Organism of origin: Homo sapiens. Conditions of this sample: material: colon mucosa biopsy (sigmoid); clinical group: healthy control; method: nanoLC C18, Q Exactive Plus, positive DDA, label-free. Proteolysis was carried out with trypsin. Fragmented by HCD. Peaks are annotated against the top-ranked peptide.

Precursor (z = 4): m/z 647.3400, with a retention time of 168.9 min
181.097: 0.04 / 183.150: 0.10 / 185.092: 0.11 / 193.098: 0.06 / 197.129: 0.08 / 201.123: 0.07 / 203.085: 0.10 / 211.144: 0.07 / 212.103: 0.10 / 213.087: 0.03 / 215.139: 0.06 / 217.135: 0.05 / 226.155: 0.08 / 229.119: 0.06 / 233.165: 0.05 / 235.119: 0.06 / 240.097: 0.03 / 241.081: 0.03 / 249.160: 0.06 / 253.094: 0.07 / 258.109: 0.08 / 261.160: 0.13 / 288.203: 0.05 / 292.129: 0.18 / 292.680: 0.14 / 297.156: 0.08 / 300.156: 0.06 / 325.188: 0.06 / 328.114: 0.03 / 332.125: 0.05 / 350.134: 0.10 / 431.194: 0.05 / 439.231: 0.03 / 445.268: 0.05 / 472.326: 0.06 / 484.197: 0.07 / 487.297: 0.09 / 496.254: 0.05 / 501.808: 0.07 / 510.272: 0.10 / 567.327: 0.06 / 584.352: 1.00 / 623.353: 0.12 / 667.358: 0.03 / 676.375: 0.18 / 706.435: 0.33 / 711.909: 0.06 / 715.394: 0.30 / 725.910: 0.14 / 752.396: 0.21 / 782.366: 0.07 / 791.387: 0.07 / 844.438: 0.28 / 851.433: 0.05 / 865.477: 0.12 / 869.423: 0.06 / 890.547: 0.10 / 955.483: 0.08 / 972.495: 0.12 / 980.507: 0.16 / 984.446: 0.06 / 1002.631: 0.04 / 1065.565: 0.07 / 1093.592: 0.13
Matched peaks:
int. PN 212.103
b2 226.155
int. LF-CO 233.165
int. QE-H2O 240.097
int. QE 258.109
int. LF 261.160
y2 288.203
int. YQ 292.129
y5²⁺ 292.680
int. PAQ 297.156
int. PNL 325.188
int. FSD-H2O 332.125
int. FSD 350.134
int. NPNL 439.231
b8²⁺ 445.268
y4 487.297
b9²⁺ 501.808
y5-NH3 567.327
y5 584.352
b12²⁺ 676.375
y6 715.394
b13²⁺ 725.910
y7 844.438
y8 972.495
Best hit: KPKPNPNLLFSDVYQEMPAQLR as its M+1 isotope
Estimated probability: 80%
Next best: KPKPNPNLLFSDVYQ[+0.9840]EMPAQLR - 10%
Protein's organism: Homo sapiens
Precursor neutral mass: 2585.331 Da (M+1 peak)